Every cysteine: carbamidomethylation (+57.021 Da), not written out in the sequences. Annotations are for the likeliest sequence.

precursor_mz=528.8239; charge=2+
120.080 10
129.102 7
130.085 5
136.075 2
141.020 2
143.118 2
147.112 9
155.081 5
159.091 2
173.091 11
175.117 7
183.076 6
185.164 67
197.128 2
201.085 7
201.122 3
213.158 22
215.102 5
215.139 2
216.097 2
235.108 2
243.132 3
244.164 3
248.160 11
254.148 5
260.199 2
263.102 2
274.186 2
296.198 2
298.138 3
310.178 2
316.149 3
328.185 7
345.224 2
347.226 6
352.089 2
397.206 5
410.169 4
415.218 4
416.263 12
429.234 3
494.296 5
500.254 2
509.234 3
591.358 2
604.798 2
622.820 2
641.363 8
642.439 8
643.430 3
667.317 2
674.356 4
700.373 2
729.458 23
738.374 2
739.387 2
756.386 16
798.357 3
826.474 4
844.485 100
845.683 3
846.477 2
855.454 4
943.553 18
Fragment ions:
175.12 y1
185.16 a2
201.12 SI internal
213.16 b2
215.10 VD internal
274.19 y2
298.14 DSI-H2O internal
310.18 b3-H2O
316.15 DSI internal
328.19 b3
345.22 y3
397.21 b4-H2O
415.22 b4
416.26 y4
429.23 DSII internal
729.46 y7
826.47 y8-H2O
844.49 y8
943.55 y9
Hits: {"IVDSIIAAVR": "99%"}
Mods: none; Monoisotopic mass: 1055.6339 Da; Bonds covered: 8 of 9; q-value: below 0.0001; From protein: Regulator of microtubule dynamics protein 1 (sup-35, Q9XWK6); Protein's organism: Caenorhabditis elegans; Precursor neutral mass: 1055.633 Da; Order not fixed by the main ion series: none

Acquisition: Species sampled: Caenorhabditis elegans. Sample conditions: material: embryos; treatment: heat stress (26 °C); extract: GFP-Trap immunoprecipitation. The sample was digested using trypsin. Which instrument and fragmentation? Orbitrap Exploris 480 and HCD.